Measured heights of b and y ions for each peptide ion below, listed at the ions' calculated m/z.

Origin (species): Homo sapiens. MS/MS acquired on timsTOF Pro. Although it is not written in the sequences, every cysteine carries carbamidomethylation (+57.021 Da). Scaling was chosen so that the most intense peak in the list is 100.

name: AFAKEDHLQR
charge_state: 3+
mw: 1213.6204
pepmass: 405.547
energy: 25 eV
peakList:
  399.199: 65  # y6^2+
  416.262: 16  # y3
  463.246: 100  # y7^2+
  498.765: 51  # y8^2+
  553.320: 19  # y4
  668.347: 24  # y5
  797.390: 3  # y6

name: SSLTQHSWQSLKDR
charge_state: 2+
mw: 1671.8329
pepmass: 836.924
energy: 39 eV
peakList:
  389.203: 69  # b4
  418.241: 100  # y3
  517.262: 81  # b5
  531.325: 61  # y4
  618.357: 91  # y5
  654.321: 54  # b6
  746.416: 41  # y6
  932.495: 64  # y7
  1019.527: 40  # y8
  1055.490: 32  # b9
  1156.586: 39  # y9
  1385.692: 57  # y11

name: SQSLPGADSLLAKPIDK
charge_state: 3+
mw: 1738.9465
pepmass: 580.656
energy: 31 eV
peakList:
  216.098: 36  # b2
  262.140: 35  # y2
  303.130: 60  # b3
  375.224: 20  # y3
  472.277: 32  # y4
  492.808: 33  # y9^2+
  513.267: 32  # b5
  550.322: 47  # y10^2+
  585.840: 30  # y11^2+
  600.372: 38  # y5
  614.351: 25  # y12^2+
  662.877: 100  # y13^2+
  671.409: 23  # y6
  719.419: 61  # y14^2+
  762.935: 45  # y15^2+
  784.493: 19  # y7
  797.428: 23  # b16^2+
  897.577: 29  # y8
  984.609: 22  # y9
  1099.636: 15  # y10
  1170.673: 14  # y11
  1227.694: 20  # y12

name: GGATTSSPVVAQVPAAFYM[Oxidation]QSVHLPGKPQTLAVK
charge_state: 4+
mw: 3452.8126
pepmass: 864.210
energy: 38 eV
peakList:
  287.135: 44  # b4
  388.183: 51  # b5
  475.215: 39  # b6
  519.819: 61  # y10^2+
  531.350: 46  # y5
  562.247: 45  # b7
  644.890: 37  # y12^2+
  659.409: 25  # y6
  694.425: 25  # y13^2+
  756.461: 54  # y7
  758.368: 60  # b9
  801.970: 100  # y15^2+
  857.436: 33  # b10
  884.556: 13  # y8
  928.473: 35  # b11
  941.578: 13  # y9
  957.019: 51  # y17^2+
  1030.553: 36  # y18^2+
  1038.631: 51  # y10
  1056.532: 43  # b12
  1066.072: 41  # y19^2+
  1101.591: 7  # y20^2+
  1150.117: 73  # y21^2+
  1151.715: 11  # y11
  1155.600: 31  # b13
  1263.681: 43  # y23^2+
  1288.774: 21  # y12

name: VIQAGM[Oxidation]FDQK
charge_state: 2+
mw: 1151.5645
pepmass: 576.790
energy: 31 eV
peakList:
  341.218: 42  # b3
  390.198: 71  # y3
  469.277: 45  # b5
  537.267: 31  # y4
  741.324: 51  # y6
  812.361: 100  # y7
  940.419: 82  # y8
  1053.503: 11  # y9

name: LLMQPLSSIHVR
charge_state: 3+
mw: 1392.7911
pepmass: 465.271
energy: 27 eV
peakList:
  358.216: 62  # b3
  406.243: 71  # y7^2+
  411.246: 61  # y3
  454.769: 52  # y8^2+
  524.330: 24  # y4
  584.319: 36  # y10^2+
  611.362: 46  # y5
  698.394: 57  # y6
  811.478: 53  # y7
  908.531: 100  # y8
  1167.630: 17  # y10

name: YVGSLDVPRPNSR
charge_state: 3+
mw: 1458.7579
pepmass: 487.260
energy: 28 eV
peakList:
  262.151: 70  # y2
  363.704: 63  # y6^2+
  413.238: 55  # y7^2+
  470.752: 25  # y8^2+
  473.247: 36  # y4
  527.294: 47  # y9^2+
  570.810: 67  # y10^2+
  599.320: 66  # y11^2+
  599.814: 100  # b11^2+
  629.348: 37  # y5
  648.855: 99  # y12^2+
  726.401: 61  # y6

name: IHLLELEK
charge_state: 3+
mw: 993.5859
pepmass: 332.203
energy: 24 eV
peakList:
  251.150: 51  # b2
  276.155: 100  # y2
  364.234: 50  # b3
  389.239: 95  # y3
  744.450: 56  # y6

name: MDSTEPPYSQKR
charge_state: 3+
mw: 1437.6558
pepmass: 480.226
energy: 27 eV
peakList:
  247.075: 61  # b2
  303.214: 37  # y2
  334.107: 65  # b3
  389.714: 68  # y6^2+
  431.272: 51  # y3
  435.154: 68  # b4
  438.240: 86  # y7^2+
  518.305: 52  # y4
  681.368: 44  # y5
  778.421: 100  # y6
  875.473: 30  # y7
  1004.516: 6  # y8

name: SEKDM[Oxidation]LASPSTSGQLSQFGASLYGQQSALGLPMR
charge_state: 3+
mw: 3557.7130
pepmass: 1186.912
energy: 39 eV
peakList:
  403.212: 100  # y3
  573.318: 67  # y5
  686.402: 83  # y6
  757.439: 88  # y7
  791.360: 96  # b7
  844.471: 57  # y8
  955.944: 50  # b18^2+
  972.530: 50  # y9
  984.454: 96  # b19^2+
  1120.031: 46  # b22^2+
  1249.129: 79  # y24^2+
  1320.673: 90  # y12

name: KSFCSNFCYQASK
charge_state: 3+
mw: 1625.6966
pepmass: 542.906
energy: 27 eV
peakList:
  234.145: 51  # y2
  305.182: 64  # y3
  305.636: 100  # b5^2+
  363.203: 54  # b3
  433.241: 65  # y4
  452.205: 76  # y7^2+
  523.233: 47  # b4
  596.304: 55  # y5
  610.265: 84  # b5
  706.292: 85  # y11^2+
  724.308: 44  # b6
  756.334: 51  # y6
  871.377: 45  # b7
  903.403: 100  # y7

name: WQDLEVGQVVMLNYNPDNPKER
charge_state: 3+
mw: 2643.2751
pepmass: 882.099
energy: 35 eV
peakList:
  315.145: 78  # b2
  428.220: 44  # y7^2+
  430.172: 35  # b3
  432.257: 35  # y3
  529.309: 21  # y4
  543.256: 30  # b4
  623.794: 8  # y10^2+
  643.352: 38  # y5
  672.299: 19  # b5
  745.856: 49  # y12^2+
  771.367: 26  # b6
  828.389: 10  # b7
  844.925: 10  # y14^2+
  855.432: 42  # y7
  908.954: 11  # y15^2+
  937.465: 61  # y16^2+
  956.447: 18  # b8
  969.475: 15  # y8
  986.999: 100  # y17^2+
  1051.520: 32  # y18^2+
  1055.516: 19  # b9
  1108.062: 18  # y19^2+
  1132.538: 31  # y9
  1165.576: 32  # y20^2+
  1246.581: 13  # y10
  1285.625: 26  # b11
  1359.665: 11  # y11